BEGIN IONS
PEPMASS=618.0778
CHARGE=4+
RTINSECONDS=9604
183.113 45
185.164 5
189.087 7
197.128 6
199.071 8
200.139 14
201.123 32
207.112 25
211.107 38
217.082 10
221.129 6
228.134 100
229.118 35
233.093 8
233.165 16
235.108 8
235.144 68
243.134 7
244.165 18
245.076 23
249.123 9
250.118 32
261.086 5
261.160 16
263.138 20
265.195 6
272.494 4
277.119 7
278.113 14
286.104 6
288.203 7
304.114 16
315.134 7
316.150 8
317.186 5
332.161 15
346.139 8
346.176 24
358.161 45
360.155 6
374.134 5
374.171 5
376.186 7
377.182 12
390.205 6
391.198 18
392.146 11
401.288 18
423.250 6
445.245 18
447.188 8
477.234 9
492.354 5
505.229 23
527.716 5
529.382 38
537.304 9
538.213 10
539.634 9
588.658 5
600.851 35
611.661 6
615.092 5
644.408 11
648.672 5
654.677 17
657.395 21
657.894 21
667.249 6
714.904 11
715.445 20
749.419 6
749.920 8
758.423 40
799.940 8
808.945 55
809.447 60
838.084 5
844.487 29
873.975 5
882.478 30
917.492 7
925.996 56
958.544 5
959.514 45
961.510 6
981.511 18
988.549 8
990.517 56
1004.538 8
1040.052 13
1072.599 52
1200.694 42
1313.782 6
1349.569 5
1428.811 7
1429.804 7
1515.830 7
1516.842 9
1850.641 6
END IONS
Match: LNYVESFTSDIKLDEADKLLR
Confidence: 99%
Formula: C110H177N27O37 | Monoisotopic mass: 2468.2799 Da | Mass error: +0.9 ppm | Share of listed intensity explained: 76% | Bonds covered: 18 of 20 | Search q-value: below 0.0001 | Protein: magnesium chelatase (bchH-3, H2VFJ9) | Residues: 1134-1154 | Protein's organism: Chlorobaculum tepidum | Residues the ladder does not order: L1-N2, L20-R21
Ions assigned: b2 = 228.134, internal YV-CO = 235.144, y14^2 isotope = 809.447, y16^2 = 925.996, y17^2 = 990.517, y14^2 = 808.945, y9 = 1072.599, internal LDE = 358.161, y8 = 959.514, y10 = 1200.694, y13^2 = 758.423, b2-NH3 = 211.107, y4 = 529.382, internal VE = 229.118, y10^2 = 600.851, internal NY-CO = 250.118, internal VE-CO = 201.123, y15^2 = 882.478, y7 = 844.487, internal SF-CO = 207.112, internal DE = 245.076, y11^2 isotope = 657.894, y11^2 = 657.395, y6 = 715.445, internal YV = 263.138, y17-H2O^2 = 981.511, y3 = 401.288, b3 = 391.198, internal TSD = 304.114, a2 = 200.139, internal NY = 278.113, y18^2 = 1040.052, internal NYV = 377.182, y5 = 644.408, y12^2 = 714.904, internal ES = 217.082, y13 isotope = 1516.842, y14^3 = 539.634, internal FT = 249.123, internal VES = 316.150, y14-H2O^2 = 799.940, y13-H2O^2 isotope = 749.920, internal SF = 235.108, internal ES-H2O = 199.071, y12 isotope = 1429.804, internal TS = 189.087, y12 = 1428.811, y2 = 288.203, y13 = 1515.830, internal FT-CO = 221.129, y11 = 1313.782, y13-H2O^2 = 749.419, y4^2 = 265.195, internal TSD-H2O = 286.104, y15^3 = 588.658, y15-NH3^2 = 873.975, b3-NH3 = 374.171

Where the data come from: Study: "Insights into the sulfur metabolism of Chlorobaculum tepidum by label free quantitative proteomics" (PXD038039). Species sampled: Chlorobaculum tepidum TLS. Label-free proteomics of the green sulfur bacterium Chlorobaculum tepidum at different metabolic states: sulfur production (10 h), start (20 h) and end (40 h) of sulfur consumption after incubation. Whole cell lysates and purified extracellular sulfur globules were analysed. The protease used was trypsin. The peptide ions were fragmented by HCD.